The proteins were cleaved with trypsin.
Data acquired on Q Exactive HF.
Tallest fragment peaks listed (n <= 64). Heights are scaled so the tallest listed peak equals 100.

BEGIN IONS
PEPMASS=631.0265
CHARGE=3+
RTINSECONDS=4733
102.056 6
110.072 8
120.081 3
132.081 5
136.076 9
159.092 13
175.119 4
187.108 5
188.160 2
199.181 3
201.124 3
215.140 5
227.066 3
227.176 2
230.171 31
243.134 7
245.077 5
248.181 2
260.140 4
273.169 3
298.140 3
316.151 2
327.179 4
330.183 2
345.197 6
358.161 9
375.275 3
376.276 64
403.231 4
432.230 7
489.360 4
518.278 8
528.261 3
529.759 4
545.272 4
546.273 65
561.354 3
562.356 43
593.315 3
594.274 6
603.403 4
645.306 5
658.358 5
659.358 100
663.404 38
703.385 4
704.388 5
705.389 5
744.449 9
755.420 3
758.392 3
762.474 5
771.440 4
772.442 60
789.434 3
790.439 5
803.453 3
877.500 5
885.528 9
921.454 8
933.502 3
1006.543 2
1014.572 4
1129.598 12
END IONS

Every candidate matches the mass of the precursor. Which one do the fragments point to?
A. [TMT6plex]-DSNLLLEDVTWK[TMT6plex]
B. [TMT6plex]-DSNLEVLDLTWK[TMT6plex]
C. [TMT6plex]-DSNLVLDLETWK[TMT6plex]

Select A ([TMT6plex]-DSNLLLEDVTWK[TMT6plex]). The matched b and y ions number 14 for A, 7 for B and 7 for C.

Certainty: 99%
Identified fragments:
102.06  Imm-E
159.09  Imm-W
199.18  int LL-CO
201.12  int VT
215.14  int LE-CO
227.07  int ED-H2O
227.18  int LL
230.17  cleaved tag
243.13  int LE
245.08  int ED
273.17  y2-NH3^2
298.14  int DVT-H2O
316.15  int DVT
345.20  b1
358.16  int LED
376.28  y1
432.23  b2
518.28  a3
528.26  b3-H2O
546.27  b3
562.36  y2
659.36  b4
663.40  y3
744.45  a5
755.42  b5-NH3
762.47  y4
772.44  b5
877.50  y5
885.53  b6
1006.54  y6
1014.57  b7
1129.60  b8